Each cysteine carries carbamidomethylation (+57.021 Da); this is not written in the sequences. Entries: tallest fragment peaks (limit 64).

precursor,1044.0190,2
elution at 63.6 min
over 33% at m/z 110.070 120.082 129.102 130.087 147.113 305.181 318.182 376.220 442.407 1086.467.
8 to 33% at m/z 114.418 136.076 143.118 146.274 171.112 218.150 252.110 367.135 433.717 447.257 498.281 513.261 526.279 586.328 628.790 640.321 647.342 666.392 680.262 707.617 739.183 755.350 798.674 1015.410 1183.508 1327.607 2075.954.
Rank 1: GIFAHNDEMALGAIEAAASAK
Certainty: 99%
Alternatives: none
Mods: none; Calculated mass: 2086.0153 Da; Error: +3.9 ppm
Identified fragments: 147.113 is y1, 218.150 is y2, 305.181 is y3, 376.220 is y4, 447.257 is y5, 647.342 is y7, 171.112 is b2, 318.182 is b3, 526.279 is b5, 640.321 is b6, 755.350 is b7, 1086.467 is b10, 628.790 is b12(2+), 1327.607 is b13, 129.102 is y1-H2O, 130.087 is y1-NH3, 143.118 is a2, 498.281 is a5, 252.110 is HN internal, 367.135 is HND internal, 110.070 is imm(H), 120.082 is imm(F)

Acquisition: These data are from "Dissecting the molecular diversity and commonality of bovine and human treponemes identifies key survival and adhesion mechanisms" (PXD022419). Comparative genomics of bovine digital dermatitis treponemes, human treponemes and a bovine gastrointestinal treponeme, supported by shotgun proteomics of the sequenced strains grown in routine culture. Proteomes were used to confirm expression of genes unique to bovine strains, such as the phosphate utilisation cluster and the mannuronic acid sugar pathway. Sample conditions: material: cell pellet. Proteins were subjected to digestion with trypsin. What were the spectra measured on? Q Exactive.